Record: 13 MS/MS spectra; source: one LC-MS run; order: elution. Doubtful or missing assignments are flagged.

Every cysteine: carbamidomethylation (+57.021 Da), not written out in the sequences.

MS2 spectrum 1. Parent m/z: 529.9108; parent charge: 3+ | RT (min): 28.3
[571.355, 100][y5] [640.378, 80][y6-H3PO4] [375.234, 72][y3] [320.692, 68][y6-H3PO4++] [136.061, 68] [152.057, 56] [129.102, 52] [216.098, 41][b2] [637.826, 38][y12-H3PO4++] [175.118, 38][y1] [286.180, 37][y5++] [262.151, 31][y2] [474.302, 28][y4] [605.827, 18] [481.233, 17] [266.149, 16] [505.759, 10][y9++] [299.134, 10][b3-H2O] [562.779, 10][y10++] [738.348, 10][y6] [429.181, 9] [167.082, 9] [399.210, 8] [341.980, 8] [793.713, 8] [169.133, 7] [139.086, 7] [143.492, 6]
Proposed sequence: TNTM[Oxidation]NGSKS[Phospho]PVISR, 98%
Neutral mass: 1586.711 Da

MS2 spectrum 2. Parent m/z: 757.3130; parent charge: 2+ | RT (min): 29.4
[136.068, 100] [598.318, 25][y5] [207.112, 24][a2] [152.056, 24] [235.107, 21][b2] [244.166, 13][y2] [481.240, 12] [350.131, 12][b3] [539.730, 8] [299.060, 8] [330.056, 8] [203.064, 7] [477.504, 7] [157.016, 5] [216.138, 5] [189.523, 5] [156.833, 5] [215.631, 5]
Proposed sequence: YADSPGASS[Phospho]PEQPK, 50% / YADS[Phospho]PGASSPEQPK, 25% / YADSPGAS[Phospho]SPEQPK, 15%
Positional isomers that this scan does not fully resolve.
Neutral mass: 1512.611 Da

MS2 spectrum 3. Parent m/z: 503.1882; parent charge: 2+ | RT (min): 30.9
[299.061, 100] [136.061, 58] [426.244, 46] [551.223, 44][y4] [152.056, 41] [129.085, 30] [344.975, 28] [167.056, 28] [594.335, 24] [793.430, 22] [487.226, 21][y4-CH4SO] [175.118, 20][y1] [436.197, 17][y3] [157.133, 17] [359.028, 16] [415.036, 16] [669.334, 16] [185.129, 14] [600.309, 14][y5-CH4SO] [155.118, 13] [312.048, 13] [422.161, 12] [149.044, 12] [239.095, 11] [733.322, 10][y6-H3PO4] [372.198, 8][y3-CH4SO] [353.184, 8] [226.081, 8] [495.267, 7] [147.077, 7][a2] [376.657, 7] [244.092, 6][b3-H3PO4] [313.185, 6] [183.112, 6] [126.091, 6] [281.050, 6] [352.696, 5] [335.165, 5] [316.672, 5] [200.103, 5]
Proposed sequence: SSS[Phospho]LDM[Oxidation]NR, 55% / SS[Phospho]SLDM[Oxidation]NR, 25% / S[Phospho]SSLDM[Oxidation]NR, 10%
Positional isomers that this scan does not fully resolve.
Neutral mass: 1004.362 Da

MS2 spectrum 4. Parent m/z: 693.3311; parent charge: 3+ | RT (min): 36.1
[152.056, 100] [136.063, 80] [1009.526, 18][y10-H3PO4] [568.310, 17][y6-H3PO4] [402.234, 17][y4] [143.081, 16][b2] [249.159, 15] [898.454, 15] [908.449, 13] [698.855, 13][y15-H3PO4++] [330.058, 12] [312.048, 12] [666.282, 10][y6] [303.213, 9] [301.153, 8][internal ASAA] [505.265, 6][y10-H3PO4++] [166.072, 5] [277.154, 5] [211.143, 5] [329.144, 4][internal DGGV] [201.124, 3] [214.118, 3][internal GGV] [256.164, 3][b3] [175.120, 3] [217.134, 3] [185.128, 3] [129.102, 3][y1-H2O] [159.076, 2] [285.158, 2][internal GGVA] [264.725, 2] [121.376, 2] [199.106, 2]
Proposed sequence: AALDGGVASAASPESKPS[Phospho]PGTK, 90%
Neutral mass: 2076.971 Da

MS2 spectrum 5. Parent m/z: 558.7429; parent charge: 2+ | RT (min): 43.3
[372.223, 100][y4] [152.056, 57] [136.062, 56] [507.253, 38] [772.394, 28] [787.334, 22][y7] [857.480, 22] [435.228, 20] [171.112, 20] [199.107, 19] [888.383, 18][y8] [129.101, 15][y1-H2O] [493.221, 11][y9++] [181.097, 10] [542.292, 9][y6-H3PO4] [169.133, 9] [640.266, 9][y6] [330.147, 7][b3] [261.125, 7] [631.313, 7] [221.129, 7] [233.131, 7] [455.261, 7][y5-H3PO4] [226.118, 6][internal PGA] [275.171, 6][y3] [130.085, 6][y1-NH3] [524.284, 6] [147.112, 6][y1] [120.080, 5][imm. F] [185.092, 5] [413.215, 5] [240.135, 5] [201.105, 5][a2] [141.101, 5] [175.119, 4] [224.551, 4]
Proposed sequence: MPTFST[Phospho]PGAK, 90% / MPTFS[Phospho]TPGAK, 10%
Positional isomers that this scan does not fully resolve.
Neutral mass: 1115.471 Da

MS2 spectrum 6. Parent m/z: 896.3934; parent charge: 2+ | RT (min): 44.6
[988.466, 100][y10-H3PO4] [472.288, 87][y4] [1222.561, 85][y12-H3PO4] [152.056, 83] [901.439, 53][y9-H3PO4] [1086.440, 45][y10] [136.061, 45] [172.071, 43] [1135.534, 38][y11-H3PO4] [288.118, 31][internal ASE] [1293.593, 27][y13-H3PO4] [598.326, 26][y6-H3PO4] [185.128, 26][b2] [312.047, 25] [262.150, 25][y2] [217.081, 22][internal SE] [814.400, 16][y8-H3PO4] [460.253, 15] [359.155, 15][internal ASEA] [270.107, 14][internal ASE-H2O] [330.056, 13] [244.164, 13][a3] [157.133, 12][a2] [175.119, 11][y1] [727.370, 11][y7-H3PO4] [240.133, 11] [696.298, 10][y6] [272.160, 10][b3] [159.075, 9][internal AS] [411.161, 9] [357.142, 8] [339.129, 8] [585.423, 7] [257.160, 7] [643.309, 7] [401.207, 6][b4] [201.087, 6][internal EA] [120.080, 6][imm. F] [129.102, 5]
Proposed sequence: IASEASFSSSEGS[Phospho]PLSR, 98%
Neutral mass: 1790.772 Da

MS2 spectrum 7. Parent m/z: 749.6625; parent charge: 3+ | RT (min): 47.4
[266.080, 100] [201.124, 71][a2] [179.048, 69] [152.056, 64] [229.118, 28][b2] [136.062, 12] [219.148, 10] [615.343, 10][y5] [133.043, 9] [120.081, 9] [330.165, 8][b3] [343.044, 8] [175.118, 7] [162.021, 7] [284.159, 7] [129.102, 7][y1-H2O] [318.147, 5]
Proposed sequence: DLTSLETTSEMEAGS[Phospho]PENKK, 40% / DLTSLETTS[Phospho]EMEAGSPENKK, 5%
Positional isomers that this scan does not fully resolve.
Neutral mass: 2245.966 Da

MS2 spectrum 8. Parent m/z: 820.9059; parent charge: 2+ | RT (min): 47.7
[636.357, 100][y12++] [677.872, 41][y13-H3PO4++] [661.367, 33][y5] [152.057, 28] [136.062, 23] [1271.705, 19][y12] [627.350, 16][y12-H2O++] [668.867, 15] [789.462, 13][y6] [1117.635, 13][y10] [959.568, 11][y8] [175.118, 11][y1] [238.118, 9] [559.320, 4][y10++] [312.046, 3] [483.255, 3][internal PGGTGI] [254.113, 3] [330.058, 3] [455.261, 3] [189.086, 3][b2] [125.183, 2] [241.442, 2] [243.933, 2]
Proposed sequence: STT[Phospho]PGGTGIKPFLER, 99%
Neutral mass: 1639.797 Da

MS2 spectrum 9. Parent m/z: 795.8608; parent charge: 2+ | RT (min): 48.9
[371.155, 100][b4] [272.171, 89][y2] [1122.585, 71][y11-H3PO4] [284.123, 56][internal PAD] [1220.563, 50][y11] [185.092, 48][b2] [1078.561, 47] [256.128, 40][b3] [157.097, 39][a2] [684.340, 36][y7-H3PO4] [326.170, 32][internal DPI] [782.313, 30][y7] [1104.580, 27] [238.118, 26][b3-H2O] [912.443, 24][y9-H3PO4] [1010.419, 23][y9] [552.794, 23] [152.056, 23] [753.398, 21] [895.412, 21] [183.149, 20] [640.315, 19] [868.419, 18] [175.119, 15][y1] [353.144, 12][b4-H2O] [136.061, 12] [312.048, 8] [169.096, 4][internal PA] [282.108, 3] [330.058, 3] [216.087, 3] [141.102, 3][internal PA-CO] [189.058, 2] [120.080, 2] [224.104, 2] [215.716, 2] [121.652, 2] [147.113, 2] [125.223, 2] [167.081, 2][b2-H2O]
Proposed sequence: SPADPIDLGGQTS[Phospho]PR, 95%
Neutral mass: 1589.707 Da

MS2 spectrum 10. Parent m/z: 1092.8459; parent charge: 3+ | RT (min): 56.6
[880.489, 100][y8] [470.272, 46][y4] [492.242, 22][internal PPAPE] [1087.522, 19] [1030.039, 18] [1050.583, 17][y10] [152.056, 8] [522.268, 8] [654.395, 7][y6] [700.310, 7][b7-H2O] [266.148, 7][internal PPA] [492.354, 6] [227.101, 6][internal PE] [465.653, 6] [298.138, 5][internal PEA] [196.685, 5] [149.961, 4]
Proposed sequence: NCVGSSLPEASPPAPEPSS[Phospho]PNAAVPEAIPTPR, 25% / NCVGSSLPEAS[Phospho]PPAPEPSSPNAAVPEAIPTPR, 15% / NCVGSSLPEASPPAPEPS[Phospho]SPNAAVPEAIPTPR, 5%
Positional isomers that this scan does not fully resolve.
Neutral mass: 3275.516 Da

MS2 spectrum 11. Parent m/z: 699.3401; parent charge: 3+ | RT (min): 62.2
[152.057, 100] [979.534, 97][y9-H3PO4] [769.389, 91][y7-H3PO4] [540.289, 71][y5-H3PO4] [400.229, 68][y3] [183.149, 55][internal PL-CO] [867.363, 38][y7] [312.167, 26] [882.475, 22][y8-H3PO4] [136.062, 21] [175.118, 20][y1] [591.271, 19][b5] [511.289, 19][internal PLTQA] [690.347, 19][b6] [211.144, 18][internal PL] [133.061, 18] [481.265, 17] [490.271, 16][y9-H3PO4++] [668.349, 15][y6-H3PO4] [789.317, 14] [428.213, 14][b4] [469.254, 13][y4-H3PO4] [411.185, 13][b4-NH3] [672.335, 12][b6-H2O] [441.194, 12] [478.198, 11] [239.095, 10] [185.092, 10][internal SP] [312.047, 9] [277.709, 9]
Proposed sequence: QALDYVELSPLTQAS[Phospho]PQR, 99%
Neutral mass: 2094.998 Da

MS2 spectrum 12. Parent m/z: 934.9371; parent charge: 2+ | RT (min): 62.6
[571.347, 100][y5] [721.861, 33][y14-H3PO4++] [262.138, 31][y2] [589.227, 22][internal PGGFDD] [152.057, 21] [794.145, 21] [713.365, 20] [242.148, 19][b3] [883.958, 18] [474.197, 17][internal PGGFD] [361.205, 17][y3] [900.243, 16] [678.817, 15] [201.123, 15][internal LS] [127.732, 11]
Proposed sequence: GALSPGGFDDS[Phospho]TLPLVDK, 50% / GALSPGGFDDST[Phospho]LPLVDK, 25% / GALS[Phospho]PGGFDDSTLPLVDK, 15%
Positional isomers that this scan does not fully resolve.
Neutral mass: 1867.860 Da

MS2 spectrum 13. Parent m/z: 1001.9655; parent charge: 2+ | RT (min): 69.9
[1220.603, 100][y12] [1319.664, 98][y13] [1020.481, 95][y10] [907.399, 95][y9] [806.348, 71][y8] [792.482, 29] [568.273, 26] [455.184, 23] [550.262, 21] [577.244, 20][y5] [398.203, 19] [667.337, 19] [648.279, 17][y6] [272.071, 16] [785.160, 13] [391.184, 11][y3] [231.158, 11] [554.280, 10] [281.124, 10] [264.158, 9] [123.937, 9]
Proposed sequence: STS[Phospho]QSIVSLLTGTAGEDEK, 30% / S[Phospho]TSQSIVSLLTGTAGEDEK, 25% / STSQS[Phospho]IVSLLTGTAGEDEK, 20% / ST[Phospho]SQSIVSLLTGTAGEDEK, 15%
Positional isomers that this scan does not fully resolve.
Neutral mass: 2001.916 Da

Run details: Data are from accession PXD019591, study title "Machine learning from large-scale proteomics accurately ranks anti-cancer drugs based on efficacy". Sample: Homo sapiens. The sample: material: cancer cell line. Proteolysis: trypsin. Acquired on Q Exactive Plus.